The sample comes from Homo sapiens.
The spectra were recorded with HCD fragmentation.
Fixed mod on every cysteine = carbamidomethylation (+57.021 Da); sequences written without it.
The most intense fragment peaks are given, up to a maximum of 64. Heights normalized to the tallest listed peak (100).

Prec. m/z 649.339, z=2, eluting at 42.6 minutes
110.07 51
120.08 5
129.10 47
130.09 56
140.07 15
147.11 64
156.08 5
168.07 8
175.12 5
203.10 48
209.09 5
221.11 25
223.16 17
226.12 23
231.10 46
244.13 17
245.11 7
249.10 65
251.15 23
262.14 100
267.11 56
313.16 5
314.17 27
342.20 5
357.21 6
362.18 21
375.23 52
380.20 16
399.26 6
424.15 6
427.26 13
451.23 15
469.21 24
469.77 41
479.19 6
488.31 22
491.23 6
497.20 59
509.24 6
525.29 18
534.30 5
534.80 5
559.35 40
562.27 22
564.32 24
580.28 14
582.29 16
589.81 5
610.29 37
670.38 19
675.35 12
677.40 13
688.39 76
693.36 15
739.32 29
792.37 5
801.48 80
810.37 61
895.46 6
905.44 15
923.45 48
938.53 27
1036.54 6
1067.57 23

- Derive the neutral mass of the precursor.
  Evaluating 2 × (m/z − 1.00728) gives 1296.663 Da.

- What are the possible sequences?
  TQ(deam)EHIEALLDK (confidence 0.99)

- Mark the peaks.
  H immonium 110.07 | y1-H2O 129.10 | y1-NH3 130.09 | y1 147.11 | a2 203.10 | int HI-CO 223.16 | b2 231.10 | y2-H2O 244.13 | y2-NH3 245.11 | int EH-H2O 249.10 | int HI 251.15 | y2 262.14 | int EH 267.11 | int IEA 314.17 | int LLD 342.20 | y3-H2O 357.21 | int EHI-H2O 362.18 | y3 375.23 | int EHI 380.20 | int IEAL 427.26 | int HIEA 451.23 | a4 469.21 | y8^2+ 469.77 | b4-H2O 479.19 | y4 488.31 | b4 497.20 | int Q(deam)EHI 509.24 | y9-H2O^2+ 525.29 | y9^2+ 534.30 | y9^2+ isotope 534.80 | y5 559.35 | a5 582.29 | y10-H2O^2+ 589.81 | b5 610.29 | y6-H2O 670.38 | y6 688.39 | b6 739.32 | y7 801.48 | b7 810.37 | a8 895.46 | b8-H2O 905.44 | b8 923.45 | y8 938.53 | b9 1036.54 | y9 1067.57

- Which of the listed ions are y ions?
  y1, y2, y3, y4, y5, y6, y7, y8 and y9.

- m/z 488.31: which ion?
  Ion y4 is the peak at m/z 488.31: the last 4 residues (LLDK), charge 1+.

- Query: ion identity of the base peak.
  The peak at m/z 262.14 comes from y2, that is, the last 2 residues (DK), charge 1+.